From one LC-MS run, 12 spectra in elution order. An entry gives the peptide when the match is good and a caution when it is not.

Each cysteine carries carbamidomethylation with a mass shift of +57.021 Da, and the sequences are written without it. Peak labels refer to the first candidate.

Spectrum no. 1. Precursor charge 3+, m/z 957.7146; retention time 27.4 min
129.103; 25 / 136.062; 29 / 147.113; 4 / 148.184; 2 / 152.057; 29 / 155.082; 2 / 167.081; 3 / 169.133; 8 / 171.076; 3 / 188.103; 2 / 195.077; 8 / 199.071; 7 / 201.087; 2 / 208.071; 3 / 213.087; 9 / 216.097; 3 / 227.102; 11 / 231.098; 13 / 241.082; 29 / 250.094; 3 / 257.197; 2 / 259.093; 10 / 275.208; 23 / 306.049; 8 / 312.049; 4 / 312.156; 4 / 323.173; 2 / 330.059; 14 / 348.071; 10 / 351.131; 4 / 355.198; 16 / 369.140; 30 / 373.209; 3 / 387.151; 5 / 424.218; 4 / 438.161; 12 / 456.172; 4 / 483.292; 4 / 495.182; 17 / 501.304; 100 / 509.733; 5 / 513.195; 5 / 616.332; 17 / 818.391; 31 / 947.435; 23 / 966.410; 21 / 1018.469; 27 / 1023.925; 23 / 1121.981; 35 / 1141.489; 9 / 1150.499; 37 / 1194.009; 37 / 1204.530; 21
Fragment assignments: y1-H2O (129.103) | y1 (147.113) | internal GP (155.082) | internal QS-CO (188.103) | internal EA (201.087) | internal DP (213.087) | internal QS (216.097) | internal PE (227.102) | a2 (231.098) | b2-H2O (241.082) | y2-H2O (257.197) | b2 (259.093) | y2 (275.208) | internal PVD (312.156) | internal PEK (355.198) | b3-H2O (369.140) | b3 (387.151) | b4-H2O (456.172) | y4-H2O (483.292) | y4 (501.304) | y9^2 (509.733) | b5-H2O (513.195) | y5 (616.332) | y7 (818.391) | y8 (947.435) | y18-H3PO4^2 (966.410) | y9 (1018.469) | y19-H3PO4^2 (1023.925) | y21-H3PO4^2 (1121.981) | y22-H3PO4^2 (1150.499) | y23-H3PO4^2 (1194.009) | y11 (1204.530)
Sequences that fit:
1. EEQSGPVDEKGNDS(ph)DGEAESDDPEKK | 99%
Share of listed intensity explained: 76%
Species: Mus musculus
Order taken from the database: S4-D15, G16-E17, S20-D21, P23-E24

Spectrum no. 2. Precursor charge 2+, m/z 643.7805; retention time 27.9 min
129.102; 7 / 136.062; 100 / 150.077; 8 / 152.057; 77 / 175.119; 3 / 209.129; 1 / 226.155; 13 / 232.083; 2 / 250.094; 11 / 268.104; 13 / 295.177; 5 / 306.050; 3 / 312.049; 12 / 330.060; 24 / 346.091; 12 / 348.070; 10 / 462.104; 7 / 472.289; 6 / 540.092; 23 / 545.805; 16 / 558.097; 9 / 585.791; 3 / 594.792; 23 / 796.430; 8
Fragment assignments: y1 (175.119) | b2-NH3 (209.129) | b2 (226.155) | b3-H3PO4 (295.177) | y4 (472.289) | prec-H3PO4^2 (594.792) | y8-H3PO4 (796.430)
Sequences that fit:
1. KPS(ph)PSAS(ph)PTVR | 65%
2. KPS(ph)PS(ph)ASPTVR | 25%
Species: Mus musculus

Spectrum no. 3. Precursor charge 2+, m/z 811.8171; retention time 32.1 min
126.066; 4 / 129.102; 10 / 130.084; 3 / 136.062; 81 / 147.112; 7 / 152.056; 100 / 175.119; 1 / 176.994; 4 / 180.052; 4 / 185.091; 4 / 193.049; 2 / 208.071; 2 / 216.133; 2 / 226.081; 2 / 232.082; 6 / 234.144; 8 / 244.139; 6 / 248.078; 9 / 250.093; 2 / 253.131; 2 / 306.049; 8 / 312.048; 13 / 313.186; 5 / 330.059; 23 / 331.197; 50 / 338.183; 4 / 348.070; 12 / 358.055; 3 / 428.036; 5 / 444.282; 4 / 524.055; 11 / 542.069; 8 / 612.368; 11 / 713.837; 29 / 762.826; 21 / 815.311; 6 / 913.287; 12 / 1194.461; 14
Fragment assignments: y1-H2O (129.102) | y1-NH3 (130.084) | y1 (147.112) | y2-H2O (216.133) | y2 (234.144) | b2 (244.139) | y3-H2O (313.186) | y3 (331.197) | y4 (444.282) | y6 (612.368) | prec-H3PO4^2 (762.826) | b8-H3PO4 (913.287) | b11-H3PO4 (1194.461)
Sequences that fit:
1. RSS(ph)DTCGS(ph)PALPSK | 55%
2. RSSDT(ph)CGS(ph)PALPSK | 15%
3. RS(ph)SDTCGS(ph)PALPSK | 10%
Species: Mus musculus

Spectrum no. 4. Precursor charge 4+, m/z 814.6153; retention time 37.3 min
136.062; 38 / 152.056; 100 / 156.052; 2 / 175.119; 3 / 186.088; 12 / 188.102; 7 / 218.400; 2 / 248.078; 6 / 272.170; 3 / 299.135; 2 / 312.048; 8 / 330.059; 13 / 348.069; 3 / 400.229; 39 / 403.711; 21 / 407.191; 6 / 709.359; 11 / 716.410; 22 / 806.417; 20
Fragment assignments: y1 (175.119) | b3 (299.135) | y3 (400.229) | y7^2 (403.711) | internal PPPD (407.191) | y6 (709.359) | y7 (806.417)
Sequences that fit:
1. (ac)-AGQPSHM(ox)PHGGS(ph)PNHLCHALGPAPPPDPQR | 40%
2. (ac)-AGQPS(ph)HM(ox)PHGGSPNHLCHALGPAPPPDPQR | 20%

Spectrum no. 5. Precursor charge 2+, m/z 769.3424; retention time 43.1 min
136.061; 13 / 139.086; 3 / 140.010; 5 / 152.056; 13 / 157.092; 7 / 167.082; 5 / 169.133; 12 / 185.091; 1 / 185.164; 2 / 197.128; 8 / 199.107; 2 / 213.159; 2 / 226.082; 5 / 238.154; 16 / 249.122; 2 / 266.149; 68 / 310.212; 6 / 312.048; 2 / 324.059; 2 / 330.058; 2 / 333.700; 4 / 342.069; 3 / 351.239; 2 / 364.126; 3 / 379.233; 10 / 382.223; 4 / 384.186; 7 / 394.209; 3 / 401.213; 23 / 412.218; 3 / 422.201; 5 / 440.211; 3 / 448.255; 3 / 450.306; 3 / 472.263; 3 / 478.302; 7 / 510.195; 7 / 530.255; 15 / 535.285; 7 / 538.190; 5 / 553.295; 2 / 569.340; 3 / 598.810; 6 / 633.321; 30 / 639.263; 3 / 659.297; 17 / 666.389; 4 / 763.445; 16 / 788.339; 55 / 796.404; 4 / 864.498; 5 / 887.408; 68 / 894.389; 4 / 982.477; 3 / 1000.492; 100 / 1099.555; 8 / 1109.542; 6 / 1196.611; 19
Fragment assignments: internal PV-CO (169.133) | internal VL-CO (185.164) | internal PV (197.128) | internal VL (213.159) | internal PVL (310.212) | b3-H2O (324.059) | b3 (342.069) | internal S(ph)PV (364.126) | y3-NH3 (384.186) | y3 (401.213) | b5-H3PO4 (440.211) | a5 (510.195) | y4 (530.255) | b5 (538.190) | b6-H3PO4 (553.295) | y10^2 (598.810) | y11-H3PO4^2 (633.321) | y5 (659.297) | y6 (788.339) | y7 (887.408) | y8-H2O (982.477) | y8 (1000.492) | y9 (1099.555) | y10 (1196.611)
Sequences that fit:
1. SSS(ph)PVLVEEEPER | 90%
2. S(ph)SSPVLVEEEPER | 5%
Share of listed intensity explained: 63%
Species: Mus musculus
Order taken from the database: S1-S3, P11-R13

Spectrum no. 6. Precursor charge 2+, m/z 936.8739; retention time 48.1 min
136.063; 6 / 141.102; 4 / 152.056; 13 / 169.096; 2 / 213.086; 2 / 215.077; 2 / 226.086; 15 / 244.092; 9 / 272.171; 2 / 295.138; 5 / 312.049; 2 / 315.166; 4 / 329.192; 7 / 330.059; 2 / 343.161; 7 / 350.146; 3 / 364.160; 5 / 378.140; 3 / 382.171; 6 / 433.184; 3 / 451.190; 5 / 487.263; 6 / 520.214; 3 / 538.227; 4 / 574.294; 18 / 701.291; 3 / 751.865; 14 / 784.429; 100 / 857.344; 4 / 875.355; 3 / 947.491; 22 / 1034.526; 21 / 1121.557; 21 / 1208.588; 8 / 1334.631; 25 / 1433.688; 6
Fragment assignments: b3-H3PO4 (244.092) | y2 (272.171) | y3 (329.192) | b4-H3PO4 (343.161) | y5 (487.263) | y6 (574.294) | y8 (784.429) | y9 (947.491) | y10 (1034.526) | y11 (1121.557) | y12 (1208.588) | y14-H3PO4 (1334.631) | y15-H3PO4 (1433.688)
Sequences that fit:
1. SS(ph)SVGS(ph)SSSYPISSAGPR | 35%
2. SSS(ph)VGS(ph)SSSYPISSAGPR | 30%
3. S(ph)SSVGS(ph)SSSYPISSAGPR | 25%
Species: Mus musculus

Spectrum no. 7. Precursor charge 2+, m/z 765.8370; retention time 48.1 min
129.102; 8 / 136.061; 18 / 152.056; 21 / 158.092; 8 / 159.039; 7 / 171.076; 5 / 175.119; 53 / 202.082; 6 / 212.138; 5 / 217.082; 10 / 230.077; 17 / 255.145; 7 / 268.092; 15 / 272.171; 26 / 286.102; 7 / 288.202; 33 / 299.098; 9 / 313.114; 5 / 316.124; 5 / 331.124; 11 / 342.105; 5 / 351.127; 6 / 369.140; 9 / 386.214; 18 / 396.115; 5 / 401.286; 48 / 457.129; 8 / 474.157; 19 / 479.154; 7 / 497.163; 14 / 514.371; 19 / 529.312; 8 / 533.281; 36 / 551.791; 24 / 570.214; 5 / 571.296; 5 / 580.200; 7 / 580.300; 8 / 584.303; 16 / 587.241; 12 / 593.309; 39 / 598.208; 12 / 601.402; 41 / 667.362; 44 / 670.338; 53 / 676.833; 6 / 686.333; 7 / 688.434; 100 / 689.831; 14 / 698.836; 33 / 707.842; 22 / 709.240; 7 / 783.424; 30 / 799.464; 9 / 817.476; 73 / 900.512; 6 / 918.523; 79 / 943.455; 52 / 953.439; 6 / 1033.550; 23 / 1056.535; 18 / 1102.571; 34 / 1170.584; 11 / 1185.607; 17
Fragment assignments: y1-NH3 (158.092) | y1 (175.119) | a3 (202.082) | internal DT (217.082) | b3 (230.077) | y2 (288.202) | b4-H2O (313.114) | b4 (331.124) | y3 (401.286) | y4 (514.371) | y10-H3PO4^2 (551.791) | y5 (601.402) | y6 (688.434) | y7-H2O (799.464) | y7 (817.476) | y8-H2O (900.512) | y8 (918.523) | y9 (1033.550) | y10-H3PO4 (1102.571)
Sequences that fit:
1. GGDTS(ph)DTESSIIIR | 99%
Share of listed intensity explained: 46%
Species: Mus musculus
Order taken from the database: G1-D3

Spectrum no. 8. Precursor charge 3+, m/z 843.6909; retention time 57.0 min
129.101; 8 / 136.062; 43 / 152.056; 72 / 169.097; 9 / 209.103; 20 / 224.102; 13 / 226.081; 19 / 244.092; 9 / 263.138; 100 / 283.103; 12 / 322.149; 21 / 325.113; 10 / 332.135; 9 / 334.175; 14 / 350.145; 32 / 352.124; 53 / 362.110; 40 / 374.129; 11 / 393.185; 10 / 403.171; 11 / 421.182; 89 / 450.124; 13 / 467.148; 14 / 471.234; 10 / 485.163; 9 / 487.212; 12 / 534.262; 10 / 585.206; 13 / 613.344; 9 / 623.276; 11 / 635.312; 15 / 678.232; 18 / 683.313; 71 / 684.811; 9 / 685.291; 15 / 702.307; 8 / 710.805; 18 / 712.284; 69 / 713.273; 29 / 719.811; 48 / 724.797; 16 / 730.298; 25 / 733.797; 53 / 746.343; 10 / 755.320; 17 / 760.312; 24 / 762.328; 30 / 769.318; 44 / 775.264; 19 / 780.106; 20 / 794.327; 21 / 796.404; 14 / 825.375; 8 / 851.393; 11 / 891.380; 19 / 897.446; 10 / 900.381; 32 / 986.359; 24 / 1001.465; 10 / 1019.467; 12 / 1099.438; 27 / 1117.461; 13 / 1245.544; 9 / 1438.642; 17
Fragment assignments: b2-H2O (226.081) | b2 (244.092) | y2 (263.138) | b3-H2O (283.103) | y3 (334.175) | internal PDH (350.145) | internal PPS(ph) (362.110) | internal NGSD (374.129) | internal PDHA (421.182) | y4 (471.234) | b5-H2O (485.163) | y6 (683.313) | a7 (702.307) | b7-H2O (712.284) | b7-NH3 (713.273) | b7 (730.298) | y15-H2O^2 (794.327) | y7 (796.404) | y17-H3PO4^2 (851.393) | y17-H2O^2 (891.380) | y8 (897.446) | y17^2 (900.381) | y14 (1438.642)
Sequences that fit:
1. ENGSDNLPPS(ph)PGSGDQTLPDHAPF | 80%
2. ENGSDNLPPSPGS(ph)GDQTLPDHAPF | 5%
Species: Mus musculus

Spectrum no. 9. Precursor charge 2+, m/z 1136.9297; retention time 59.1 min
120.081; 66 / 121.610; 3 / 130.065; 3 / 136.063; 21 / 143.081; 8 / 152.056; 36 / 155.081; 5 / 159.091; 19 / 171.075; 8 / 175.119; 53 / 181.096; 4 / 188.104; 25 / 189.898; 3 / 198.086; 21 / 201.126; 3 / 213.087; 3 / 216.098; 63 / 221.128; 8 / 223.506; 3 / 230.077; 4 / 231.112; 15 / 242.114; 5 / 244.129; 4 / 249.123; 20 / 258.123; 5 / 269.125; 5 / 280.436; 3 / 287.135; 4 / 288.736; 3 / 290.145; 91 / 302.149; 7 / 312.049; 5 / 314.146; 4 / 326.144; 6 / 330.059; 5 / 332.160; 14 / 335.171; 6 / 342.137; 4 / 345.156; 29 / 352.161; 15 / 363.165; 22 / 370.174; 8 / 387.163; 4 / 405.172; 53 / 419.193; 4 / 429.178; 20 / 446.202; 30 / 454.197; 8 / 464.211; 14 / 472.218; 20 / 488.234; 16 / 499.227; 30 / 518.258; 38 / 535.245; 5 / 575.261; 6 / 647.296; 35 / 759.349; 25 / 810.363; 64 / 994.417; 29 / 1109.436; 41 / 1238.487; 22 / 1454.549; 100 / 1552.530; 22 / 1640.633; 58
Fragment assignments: Imm-F (120.081) | Imm-W (159.091) | y1 (175.119) | a2 (188.104) | b2-H2O (198.086) | b2 (216.098) | internal TF-CO (221.128) | internal TF-H2O (231.112) | internal TF (249.123) | internal AW (258.123) | y2 (290.145) | a3 (335.171) | b3-H2O (345.156) | b3 (363.165) | y3-H2O (387.163) | y3 (405.172) | b4-H2O (446.202) | b4 (464.211) | y4 (518.258) | b5 (535.245) | y5 (647.296) | y6 (810.363) | y8-H3PO4 (994.417) | y9-H3PO4 (1109.436) | y10-H3PO4 (1238.487) | y12-H3PO4 (1454.549) | y12 (1552.530) | y13-H3PO4 (1640.633)
Sequences that fit:
1. NTFTAWSEEDS(ph)DYEIDDR | 99%
Share of listed intensity explained: 75%
Species: Mus musculus
Order taken from the database: N1-T2, S7-D12

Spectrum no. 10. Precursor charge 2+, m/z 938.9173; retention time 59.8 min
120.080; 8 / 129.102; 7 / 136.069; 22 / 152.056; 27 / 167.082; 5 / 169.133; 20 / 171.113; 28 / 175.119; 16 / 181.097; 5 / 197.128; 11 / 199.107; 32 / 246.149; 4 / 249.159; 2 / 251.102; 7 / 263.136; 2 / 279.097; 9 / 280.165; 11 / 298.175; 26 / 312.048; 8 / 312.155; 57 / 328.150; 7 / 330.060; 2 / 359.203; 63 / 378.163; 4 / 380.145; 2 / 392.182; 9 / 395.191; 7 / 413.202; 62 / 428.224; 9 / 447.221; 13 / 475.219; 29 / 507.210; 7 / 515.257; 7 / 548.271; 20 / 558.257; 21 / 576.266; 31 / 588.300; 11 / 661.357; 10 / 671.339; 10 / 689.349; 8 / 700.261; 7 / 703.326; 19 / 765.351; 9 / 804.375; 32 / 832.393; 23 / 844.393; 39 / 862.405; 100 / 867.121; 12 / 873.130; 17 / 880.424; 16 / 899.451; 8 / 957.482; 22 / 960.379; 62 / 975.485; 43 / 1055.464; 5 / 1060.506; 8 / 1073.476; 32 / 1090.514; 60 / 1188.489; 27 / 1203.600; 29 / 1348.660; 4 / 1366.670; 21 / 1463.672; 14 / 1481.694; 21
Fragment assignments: internal PV-CO (169.133) | a2 (171.113) | y1 (175.119) | b2-H2O (181.097) | internal PV (197.128) | b2 (199.107) | internal YS (251.102) | internal DY (279.097) | b3-H2O (280.165) | b3 (298.175) | internal PVD (312.155) | y3 (359.203) | internal VDY (378.163) | internal DYI (392.182) | b4-H2O (395.191) | b4 (413.202) | y4-H3PO4 (428.224) | internal PVDY (475.219) | internal DYID (507.210) | y5-H3PO4 (515.257) | a5 (548.271) | b5-H2O (558.257) | b5 (576.266) | internal PVDYI (588.300) | a6 (661.357) | b6-H2O (671.339) | b6 (689.349) | y6 (700.261) | internal PVDYID (703.326) | y7-H3PO4 (765.351) | b7 (804.375) | y8-H3PO4 (862.405) | b8-H2O (899.451) | y8 (960.379) | y9-H3PO4 (975.485) | y10-H3PO4 (1090.514) | y10 (1188.489) | y11-H3PO4 (1203.600) | y12-H3PO4 (1366.670) | y13-H3PO4 (1481.694)
Sequences that fit:
1. TPVDYIDLPYSSS(ph)PSR | 95%
Share of listed intensity explained: 76%
Species: Mus musculus
Order taken from the database: T1-P2, P9-Y10, S11-S13, P14-S15

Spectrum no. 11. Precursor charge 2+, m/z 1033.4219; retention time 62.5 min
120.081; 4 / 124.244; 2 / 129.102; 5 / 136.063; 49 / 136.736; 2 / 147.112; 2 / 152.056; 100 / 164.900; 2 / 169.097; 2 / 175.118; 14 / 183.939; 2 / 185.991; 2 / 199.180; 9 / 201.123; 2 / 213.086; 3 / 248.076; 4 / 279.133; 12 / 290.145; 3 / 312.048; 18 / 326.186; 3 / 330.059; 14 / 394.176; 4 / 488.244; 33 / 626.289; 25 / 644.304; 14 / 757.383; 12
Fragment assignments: y1 (175.118) | a2 (199.180) | y2 (290.145) | b3 (394.176) | y4 (488.244) | y6-H3PO4 (644.304) | y7-H3PO4 (757.383)
Sequences that fit:
1. LLS(ph)SSDDDANILSS(ph)PTDR | 50%
2. LLSS(ph)SDDDANILSS(ph)PTDR | 15%
3. LLSSS(ph)DDDANILSS(ph)PTDR | 15%
4. LLS(ph)SSDDDANILS(ph)SPTDR | 5%
Species: Mus musculus

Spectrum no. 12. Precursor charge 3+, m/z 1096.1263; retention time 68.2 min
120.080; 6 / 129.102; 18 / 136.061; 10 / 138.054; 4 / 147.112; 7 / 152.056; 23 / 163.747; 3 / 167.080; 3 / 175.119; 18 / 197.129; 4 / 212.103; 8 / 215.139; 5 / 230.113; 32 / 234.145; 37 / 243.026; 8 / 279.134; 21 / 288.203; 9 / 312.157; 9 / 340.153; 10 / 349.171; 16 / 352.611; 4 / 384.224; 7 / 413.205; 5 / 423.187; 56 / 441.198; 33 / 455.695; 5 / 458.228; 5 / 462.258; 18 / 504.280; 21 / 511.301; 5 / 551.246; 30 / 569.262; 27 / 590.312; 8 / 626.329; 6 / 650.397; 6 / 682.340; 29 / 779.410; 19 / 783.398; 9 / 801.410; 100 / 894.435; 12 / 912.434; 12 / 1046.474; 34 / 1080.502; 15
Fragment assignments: y1-H2O (129.102) | y1 (147.112) | internal IT-H2O (197.129) | internal PN (212.103) | internal IT (215.139) | internal TQ (230.113) | y2 (234.145) | a3 (312.157) | b3 (340.153) | y3 (349.171) | a4 (413.205) | b4-H2O (423.187) | b4 (441.198) | y4 (462.258) | b5-H2O (551.246) | b5 (569.262) | y6 (590.312) | b6 (682.340) | y8-H2O (783.398) | y8 (801.410) | y9-H2O (912.434)
Sequences that fit:
1. (pyro)-QDITQLEES(ph)IRADT(ph)PSGDEQEPNGALDSK | 40%
2. (pyro)-QDITQLEESIRADT(ph)PS(ph)GDEQEPNGALDSK | 35%
3. (pyro)-QDITQLEES(ph)IRADTPS(ph)GDEQEPNGALDSK | 15%
Species: Mus musculus

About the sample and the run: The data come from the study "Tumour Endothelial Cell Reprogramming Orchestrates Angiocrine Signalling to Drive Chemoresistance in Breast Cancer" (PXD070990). Biological source: Mus musculus. Sample conditions: strain: MMTV-PyMT tumour-derived cancer cells; material: cultured tumour epithelial cells; time: 2 days; extract: phosphopeptides (TiO2 enrichment). The proteins were cleaved with trypsin. Analysis was carried out on Q Exactive.